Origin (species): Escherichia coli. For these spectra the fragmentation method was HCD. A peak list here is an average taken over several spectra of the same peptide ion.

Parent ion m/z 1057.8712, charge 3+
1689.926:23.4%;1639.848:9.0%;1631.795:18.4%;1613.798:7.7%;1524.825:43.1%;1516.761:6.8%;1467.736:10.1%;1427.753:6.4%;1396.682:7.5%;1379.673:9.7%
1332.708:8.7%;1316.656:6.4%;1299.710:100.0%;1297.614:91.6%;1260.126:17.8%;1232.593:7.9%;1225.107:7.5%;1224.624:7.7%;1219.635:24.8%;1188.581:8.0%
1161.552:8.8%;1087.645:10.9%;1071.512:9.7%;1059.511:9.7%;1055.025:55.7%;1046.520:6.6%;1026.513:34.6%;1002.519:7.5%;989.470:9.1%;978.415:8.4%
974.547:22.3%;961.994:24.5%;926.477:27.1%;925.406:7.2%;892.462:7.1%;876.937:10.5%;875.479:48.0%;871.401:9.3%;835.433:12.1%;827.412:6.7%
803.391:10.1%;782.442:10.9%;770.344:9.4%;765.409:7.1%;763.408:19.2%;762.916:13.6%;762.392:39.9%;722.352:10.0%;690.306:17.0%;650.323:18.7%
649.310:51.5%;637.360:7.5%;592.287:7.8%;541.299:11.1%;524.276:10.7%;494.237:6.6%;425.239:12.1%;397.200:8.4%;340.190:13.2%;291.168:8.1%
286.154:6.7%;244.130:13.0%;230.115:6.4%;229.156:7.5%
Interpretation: QGIELIQGYDASQLDP[Oxidation]QPDLVIIGNAMTR
ID confidence: 0.99
Also possible: -
Monoisotopic mass: 3170.5918 Da
Bond coverage: 12 of 28
Peak assignments: y5 at 592.287, y6 at 649.310, y7 at 762.392, y8 at 875.479, y9 at 974.547, y12 at 1299.710, b5 at 541.299, b7 at 782.442, b9 at 1002.519, b11 at 1188.581, b14 at 1516.761, b15 at 1631.795, b5-17 at 524.276, b6-17 at 637.360, b7-17 at 765.409, int. PDLV at 425.239, y6 iso1 at 650.323, y7 iso1 at 763.408